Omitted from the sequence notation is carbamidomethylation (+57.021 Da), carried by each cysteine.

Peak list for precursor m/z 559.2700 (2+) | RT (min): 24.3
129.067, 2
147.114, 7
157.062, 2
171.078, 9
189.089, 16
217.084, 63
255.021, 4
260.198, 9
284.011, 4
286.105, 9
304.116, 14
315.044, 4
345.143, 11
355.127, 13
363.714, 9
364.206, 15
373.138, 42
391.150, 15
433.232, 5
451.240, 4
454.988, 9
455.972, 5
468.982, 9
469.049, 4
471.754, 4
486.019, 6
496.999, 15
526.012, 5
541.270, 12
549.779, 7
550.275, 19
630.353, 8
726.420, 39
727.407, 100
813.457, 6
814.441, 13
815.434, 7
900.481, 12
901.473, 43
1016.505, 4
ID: TDSSPGPSQ(+0.98)IK
ID confidence: 90%
PTMs: deamidation on Q9; Chemical formula: C46H76N12O20; Calculated monoisotopic mass: 1116.5299 Da; From protein: Reversion-inducing cysteine-rich protein with Kazal motifs (RECK, O95980); Precursor neutral mass: 1116.525 Da
Ions assigned:
147.114 y1
260.198 y2
630.353 y6
727.407 y7
364.206 y7++
814.441 y8
901.473 y9
451.240 y9++
1016.505 y10
217.084 b2
304.116 b3
391.150 b4
286.105 b3-H2O
373.138 b4-H2O
189.089 a2
550.275 parent-H2O++

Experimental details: The sample under study is from Homo sapiens. Digestion of the proteins employed trypsin. The technique used to fragment the peptides was HCD.